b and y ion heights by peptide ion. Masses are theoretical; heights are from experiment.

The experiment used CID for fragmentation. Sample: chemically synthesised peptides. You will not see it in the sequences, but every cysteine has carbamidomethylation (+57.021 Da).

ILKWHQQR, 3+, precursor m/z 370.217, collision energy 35
• 152.092:1 <y2^2>
• 175.119:1 <y1>
• 216.122:1 <y3^2>
• 227.175:7 <b2>
• 284.651:2 <y4^2>
• 303.178:2 <y2>
• 339.708:5 <b5^2>
• 355.270:1 <b3>
• 377.691:9 <y5^2>
• 403.737:1 <b6^2>
• 431.236:7 <y3>
• 441.738:76 <y6^2>
• 467.767:1 <b7^2>
• 498.280:100 <y7^2>
• 541.350:1 <b4>
• 568.295:3 <y4>
• 678.409:1 <b5>
• 754.374:5 <y5>
• 882.469:1 <y6>

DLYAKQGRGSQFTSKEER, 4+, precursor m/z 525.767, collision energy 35
• 175.119:18 <y1>
• 217.106:1 <y3^2>
• 229.118:45 <b2>
• 250.464:3 <y6^3>
• 281.153:8 <y4^2>
• 304.162:100 <y2>
• 311.503:1 <b8^3>
• 324.669:17 <y5^2>
• 330.510:1 <b9^3>
• 342.173:1 <y8^3>
• 360.190:1 <b6^2>
• 375.193:16 <y6^2>
• 390.191:1 <y10^3>
• 392.182:29 <b3>
• 402.207:3 <b11^3>
• 433.204:47 <y3>
• 448.727:9 <y7^2>
• 451.230:1 <b12^3>
• 461.232:10 <y12^3>
• 463.219:18 <b4>
• 466.751:8 <b8^2>
• 512.757:18 <y8^2>
• 513.923:2 <b14^3>
• 538.778:4 <b10^2>
• 556.273:4 <y9^2>
• 556.622:4 <b15^3>
• 561.299:36 <y4>
• 584.783:13 <y10^2>
• 591.314:5 <b5>
• 599.636:56 <b16^3>
• 602.807:44 <b11^2>
• 642.650:17 <b17^3>
• 648.331:86 <y5>
• 662.345:9 <y17^3>
• 662.834:12 <y11^2>
• 676.341:15 <b12^2>
• 691.345:27 <y12^2>
• 719.372:9 <b6>
• 726.865:22 <b13^2>
• 749.379:26 <y6>
• 755.374:81 <y13^2>
• 770.381:16 <b14^2>
• 776.394:20 <b7>
• 819.421:24 <y14^2>
• 834.429:5 <b15^2>
• 854.940:5 <y15^2>
• 896.447:6 <y7>
• 932.495:1 <b8>
• 936.472:1 <y16^2>
• 963.471:1 <b17^2>
• 989.516:1 <b9>
• 993.014:1 <y17^2>
• 1024.506:1 <y8>
• 1076.548:1 <b10>
• 1111.538:1 <y9>
• 1168.559:1 <y10>
• 1204.607:1 <b11>
• 1324.660:1 <y11>
• 1351.675:1 <b12>

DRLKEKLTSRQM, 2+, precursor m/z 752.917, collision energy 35
• 272.135:1 <b2>
• 278.117:1 <y2>
• 368.195:1 <y6^2>
• 385.219:1 <b3>
• 432.242:1 <y7^2>
• 434.218:1 <y3>
• 442.272:1 <b7^2>
• 513.314:5 <b4>
• 521.250:2 <y4>
• 536.311:1 <b9^2>
• 560.811:1 <y9^2>
• 614.362:11 <b10^2>
• 617.353:1 <y10^2>
• 622.298:9 <y5>
• 642.357:10 <b5>
• 678.391:17 <b11^2>
• 695.403:100 <y11^2>
• 735.382:33 <y6>
• 770.452:2 <b6>
• 863.477:20 <y7>
• 883.536:2 <b7>
• 984.584:3 <b8>
• 992.519:3 <y8>
• 1071.616:1 <b9>
• 1120.614:2 <y9>
• 1227.717:1 <b10>
• 1233.698:5 <y10>

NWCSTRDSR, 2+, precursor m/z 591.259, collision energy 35
• 175.119:1 <y1>
• 262.151:62 <y2>
• 267.143:1 <y4^2>
• 301.130:1 <b2>
• 377.178:1 <y3>
• 403.174:1 <b6^2>
• 441.198:1 <y7^2>
• 461.160:1 <b3>
• 504.204:1 <b8^2>
• 533.279:1 <y4>
• 534.238:2 <y8^2>
• 548.192:1 <b4>
• 634.327:1 <y5>
• 649.240:1 <b5>
• 721.359:1 <y6>
• 805.341:2 <b6>
• 881.389:1 <y7>
• 920.368:100 <b7>
• 1007.400:1 <b8>
• 1067.469:1 <y8>

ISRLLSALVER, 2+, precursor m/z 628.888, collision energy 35
• 175.119:1 <y1>
• 201.123:4 <b2>
• 292.200:1 <b5^2>
• 294.179:1 <y5^2>
• 304.162:5 <y2>
• 335.716:1 <b6^2>
• 337.695:1 <y6^2>
• 357.224:27 <b3>
• 371.235:3 <b7^2>
• 394.237:1 <y7^2>
• 403.230:10 <y3>
• 427.777:4 <b8^2>
• 470.309:8 <b4>
• 477.311:2 <b9^2>
• 516.314:13 <y4>
• 528.830:26 <y9^2>
• 572.346:21 <y10^2>
• 583.393:12 <b5>
• 587.351:23 <y5>
• 670.425:5 <b6>
• 674.383:72 <y6>
• 741.462:24 <b7>
• 787.467:66 <y7>
• 854.546:57 <b8>
• 900.551:96 <y8>
• 953.614:50 <b9>
• 1056.652:1 <y9>
• 1082.657:100 <b10>
• 1143.684:1 <y10>

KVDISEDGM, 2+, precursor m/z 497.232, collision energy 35
• 150.058:6 <y1>
• 207.080:9 <y2>
• 228.171:6 <b2>
• 228.644:6 <b4^2>
• 272.160:1 <b5^2>
• 322.107:15 <y3>
• 336.682:1 <b6^2>
• 343.198:12 <b3>
• 394.195:1 <b7^2>
• 422.706:4 <b8^2>
• 451.149:10 <y4>
• 456.282:100 <b4>
• 538.181:75 <y5>
• 543.314:20 <b5>
• 651.265:11 <y6>
• 672.356:33 <b6>
• 766.292:9 <y7>
• 787.383:24 <b7>
• 844.405:37 <b8>
• 865.361:1 <y8>

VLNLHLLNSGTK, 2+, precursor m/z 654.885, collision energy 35
• 213.160:6 <b2>
• 248.160:2 <y2>
• 305.182:4 <y3>
• 310.174:1 <y6^2>
• 327.203:29 <b3>
• 392.214:9 <y4>
• 402.261:1 <b7^2>
• 435.246:21 <y8^2>
• 440.287:9 <b4>
• 459.282:1 <b8^2>
• 491.788:8 <y9^2>
• 502.798:1 <b9^2>
• 506.257:25 <y5>
• 531.309:5 <b10^2>
• 548.809:92 <y10^2>
• 577.346:28 <b5>
• 581.833:1 <b11^2>
• 605.351:33 <y11^2>
• 619.341:47 <y6>
• 690.430:29 <b6>
• 732.425:66 <y7>
• 803.514:17 <b7>
• 869.484:100 <y8>
• 917.557:8 <b8>
• 982.568:22 <y9>
• 1004.589:3 <b9>
• 1061.610:3 <b10>
• 1096.611:23 <y10>
• 1162.658:5 <b11>
• 1209.695:1 <y11>